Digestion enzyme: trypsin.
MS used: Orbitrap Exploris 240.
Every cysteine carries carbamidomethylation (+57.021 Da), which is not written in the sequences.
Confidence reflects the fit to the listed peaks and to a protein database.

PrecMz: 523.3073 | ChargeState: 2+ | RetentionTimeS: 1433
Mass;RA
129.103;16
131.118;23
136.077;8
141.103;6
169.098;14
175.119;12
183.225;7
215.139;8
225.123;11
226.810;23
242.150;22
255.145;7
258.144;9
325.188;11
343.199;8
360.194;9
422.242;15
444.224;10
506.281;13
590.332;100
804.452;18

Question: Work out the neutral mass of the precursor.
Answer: Evaluating 2 × (m/z − 1.00728) gives 1044.600 Da.

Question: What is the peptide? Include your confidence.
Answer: LQTIPAFQK, probability 0.95

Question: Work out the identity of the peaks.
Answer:
* 590.332 = y5
* 242.150 = b2
* 804.452 = y7
* 129.103 = y1-18
* 422.242 = y3
* 169.098 = PA internal
* 225.123 = b2-17
* 325.188 = b3-18
* 444.224 = PAFQ internal
* 258.144 = y2-17
* 343.199 = b3
* 215.139 = TI internal
* 141.103 = PA-28 internal

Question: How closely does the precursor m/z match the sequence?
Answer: From the calculated m/z, 523.3057, an error of +3.1 ppm follows.

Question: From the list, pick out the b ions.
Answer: b2 and b3.